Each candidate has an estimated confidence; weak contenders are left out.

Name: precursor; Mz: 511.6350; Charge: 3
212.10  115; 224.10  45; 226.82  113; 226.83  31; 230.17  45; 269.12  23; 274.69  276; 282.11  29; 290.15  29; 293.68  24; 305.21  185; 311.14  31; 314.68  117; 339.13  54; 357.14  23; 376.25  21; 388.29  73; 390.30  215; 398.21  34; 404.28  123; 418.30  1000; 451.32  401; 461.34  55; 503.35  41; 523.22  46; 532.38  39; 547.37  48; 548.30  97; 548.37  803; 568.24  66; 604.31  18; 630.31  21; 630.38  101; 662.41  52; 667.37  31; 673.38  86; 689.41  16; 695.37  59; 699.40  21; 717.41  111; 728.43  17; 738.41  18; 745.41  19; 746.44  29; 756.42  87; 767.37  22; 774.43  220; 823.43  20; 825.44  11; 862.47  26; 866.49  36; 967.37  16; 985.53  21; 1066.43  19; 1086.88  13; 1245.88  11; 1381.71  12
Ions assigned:
  451.32 y1
  548.37 y2
  274.69 y2++
  662.41 y3
  418.30 b1
  630.38 b3
  717.41 b4
  774.43 b5
  985.53 b7
  699.40 b4-H2O
  756.42 b5-H2O
  390.30 a1
  689.41 a4
  746.44 a5
  212.10 PN internal
  269.12 GPN internal
  357.14 PN(+0.98)SG internal
  568.24 PN(+0.98)SGPN internal
  305.21 cleaved tag
Interpretation: (+304.21)-IPN(+0.98)SGPNPK(+304.21)
Reliability: 98%
Mods: a TMTpro tag on the N-terminus, deamidation on N3 and a TMTpro tag on K9
Theoretical neutral mass: 1531.8855 Da
Backbone bonds with an ion: 7 of 8
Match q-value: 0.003
Organism: Bdellovibrio bacteriovorus
Neutral mass: 1531.883 Da
Order not shown by the fragments: P2-N3

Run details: The protease used was trypsin. Acquisition was done on Orbitrap Fusion Lumos.